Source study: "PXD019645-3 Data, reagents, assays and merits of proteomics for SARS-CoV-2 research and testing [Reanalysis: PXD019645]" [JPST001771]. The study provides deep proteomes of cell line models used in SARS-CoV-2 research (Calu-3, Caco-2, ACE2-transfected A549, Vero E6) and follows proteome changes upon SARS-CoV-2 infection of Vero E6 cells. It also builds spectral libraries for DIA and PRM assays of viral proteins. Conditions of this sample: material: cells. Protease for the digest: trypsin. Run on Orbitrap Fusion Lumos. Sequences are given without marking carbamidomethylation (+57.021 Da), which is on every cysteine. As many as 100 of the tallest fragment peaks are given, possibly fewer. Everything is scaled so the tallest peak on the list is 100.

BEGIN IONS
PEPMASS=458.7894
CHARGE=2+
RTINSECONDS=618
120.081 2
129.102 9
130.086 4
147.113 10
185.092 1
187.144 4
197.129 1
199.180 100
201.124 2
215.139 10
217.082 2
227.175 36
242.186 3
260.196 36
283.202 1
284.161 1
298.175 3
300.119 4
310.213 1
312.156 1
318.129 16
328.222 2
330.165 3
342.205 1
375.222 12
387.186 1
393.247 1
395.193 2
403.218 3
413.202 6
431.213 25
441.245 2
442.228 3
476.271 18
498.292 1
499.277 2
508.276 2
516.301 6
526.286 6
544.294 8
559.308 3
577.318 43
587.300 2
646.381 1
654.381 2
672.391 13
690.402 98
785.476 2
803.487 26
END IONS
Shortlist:
1. LLLTTDLK (0.99)
Mods: none
Molecular formula: C42H77N9O13
Precursor error: +0.2 ppm
Bonds covered: 7 of 7
Stretches of unproven order: none
Labelled peaks:
y1-H2O: 129.10
y1-NH3: 130.09
y1: 147.11
internal LT-CO: 187.14
internal LT-H2O: 197.13
a2: 199.18
internal LT: 215.14
internal TD: 217.08
b2: 227.18
y2-H2O: 242.19
y2: 260.20
internal TTD-H2O: 300.12
internal LLT-H2O: 310.21
internal TDL-H2O: 312.16
internal TTD: 318.13
internal LLT: 328.22
internal TDL: 330.17
y3: 375.22
internal LTTD: 431.21
y4: 476.27
y5-H2O: 559.31
y5: 577.32
y6-H2O: 672.39
y6: 690.40
y7-H2O: 785.48
y7: 803.49